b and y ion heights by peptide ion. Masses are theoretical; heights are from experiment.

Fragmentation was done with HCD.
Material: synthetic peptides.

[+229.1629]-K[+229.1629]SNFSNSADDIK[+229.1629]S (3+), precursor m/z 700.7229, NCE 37
576.39;999 [y3]  463.31;979 [y2]
568.83;839 [b6++]  394.76;759 [b3++]
762.89;699 [b10++]  511.81;569 [b5++]
691.42;539 [y4]  612.34;460 [b7++]
806.45;420 [y5]  468.29;400 [b4++]
964.51;350 [y7]  705.37;340 [b9++]
877.48;300 [y6]  587.43;230 [b1]
788.50;170 [b3]  337.73;160 [b2++]
647.86;160 [b8++]  1078.56;130 [y8]
294.22;120 [b1++]  819.43;80 [b11++]
1136.65;80 [b6]  1165.59;80 [y9]
935.57;70 [b4]  1524.77;70 [b10]
674.46;40 [b2]  1022.60;40 [b5]
1312.66;30 [y10]  1409.74;30 [b9]

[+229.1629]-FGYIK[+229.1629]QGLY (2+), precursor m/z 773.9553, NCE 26
683.42;999 [b8++]  598.37;280 [b6++]
1170.67;240 [y8]  626.88;220 [b7++]
377.24;180 [b1]  710.41;170 [b4]
837.50;160 [y5]  534.34;150 [b5++]
597.32;110 [b3]  950.59;100 [y6]
434.26;50 [b2]  1067.67;50 [b5]
1113.65;40 [y7]

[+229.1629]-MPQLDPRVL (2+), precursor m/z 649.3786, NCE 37
484.32;999 [y4]  814.43;370 [b5]
361.21;220 [b1]  586.32;30 [b3]
937.55;30 [y8]  699.41;20 [b4]

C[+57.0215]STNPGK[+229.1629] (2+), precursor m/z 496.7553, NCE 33
530.35;999 [y3]  376.28;250 [y1]
644.39;210 [y4]  433.30;180 [y2]
248.07;150 [b2]  463.16;130 [b4]
745.44;120 [y5]  349.12;90 [b3]

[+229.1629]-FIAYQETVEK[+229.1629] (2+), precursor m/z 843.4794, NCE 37
377.24;999 [b1]  561.36;759 [b3]
376.28;689 [y1]  490.32;659 [b2]
505.32;410 [y2]  724.42;350 [b4]
1196.64;300 [y8]  705.43;290 [y4]
1125.60;280 [y7]  981.52;240 [b6]
852.48;220 [b5]  604.39;210 [y3]
962.54;200 [y6]  1082.57;190 [b7]
1309.72;170 [y9]  1310.68;150 [b9]
1181.64;60 [b8]

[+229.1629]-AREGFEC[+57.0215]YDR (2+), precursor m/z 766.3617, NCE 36
175.12;999 [y1]  1357.60;589 [b9]
679.31;440 [b9++]  613.24;180 [y4]
946.37;140 [y7]  919.48;120 [b6]
1075.41;120 [y8]  457.31;70 [b2]
301.21;60 [b1]  460.25;60 [b6++]
540.26;60 [b7++]  586.35;50 [b3]
616.26;40 [y9++]  290.15;30 [y2]
453.21;30 [y3]  621.79;30 [b8++]
790.44;30 [b5]  1242.58;30 [b8]
742.28;20 [y5]  889.35;20 [y6]
1079.51;20 [b7]

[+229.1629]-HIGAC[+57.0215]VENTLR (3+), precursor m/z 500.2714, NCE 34
632.34;999 [y5]  367.23;769 [b1]
269.17;619 [b3++]  384.70;599 [b5++]
608.37;509 [b4]  503.29;490 [y4]
731.40;480 [y6]  304.69;340 [b4++]
537.33;290 [b3]  891.44;200 [y7]
175.12;180 [y1]  768.40;170 [b5]
480.31;160 [b2]  389.25;130 [y3]
240.66;70 [b2++]  288.20;70 [y2]
434.24;60 [b6++]  446.22;60 [y7++]
498.76;60 [b7++]  962.47;60 [y8]
1019.49;60 [y9]  184.12;40 [b1++]
867.47;30 [b6]  555.78;20 [b8++]
606.31;10 [b9++]

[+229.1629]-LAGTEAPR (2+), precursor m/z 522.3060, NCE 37
701.40;999 [b5]  772.44;629 [b6]
343.21;579 [y3]  175.12;470 [y1]
343.25;320 [b1]  272.17;220 [y2]
572.36;190 [b4]  630.32;180 [y6]
414.29;150 [b2]  471.31;100 [b3]
472.25;50 [y4]

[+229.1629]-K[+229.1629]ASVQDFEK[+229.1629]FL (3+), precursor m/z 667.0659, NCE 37
544.33;999 [b6++]  373.25;559 [b3++]
486.82;250 [b5++]  912.54;250 [y5]
636.43;240 [y3]  682.38;220 [b8++]
422.79;200 [b4++]  329.74;140 [b2++]
765.47;140 [y4]  587.43;130 [b1]
617.86;130 [b7++]  1027.57;130 [y6]
1087.65;110 [b6]  294.22;100 [b1++]
745.50;90 [b3]  658.47;60 [b2]
844.57;60 [b4]  1155.62;60 [y7]
972.62;40 [b5]  1254.69;30 [y8]
1363.76;30 [b8]  279.17;20 [y2]
934.55;20 [b10++]  1341.73;20 [y9]
1412.76;20 [y10]  132.10;10 [y1]
1234.72;10 [b7]

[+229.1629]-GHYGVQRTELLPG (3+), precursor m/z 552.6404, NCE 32
173.09;999 [y2]  685.87;689 [b10++]
742.41;490 [b11++]  629.33;410 [b9++]
743.40;380 [b5]  424.25;50 [b2]
286.18;20 [y3]  287.19;20 [b1]
322.67;20 [b4++]  514.29;20 [b7++]
564.81;10 [b8++]  587.31;10 [b3]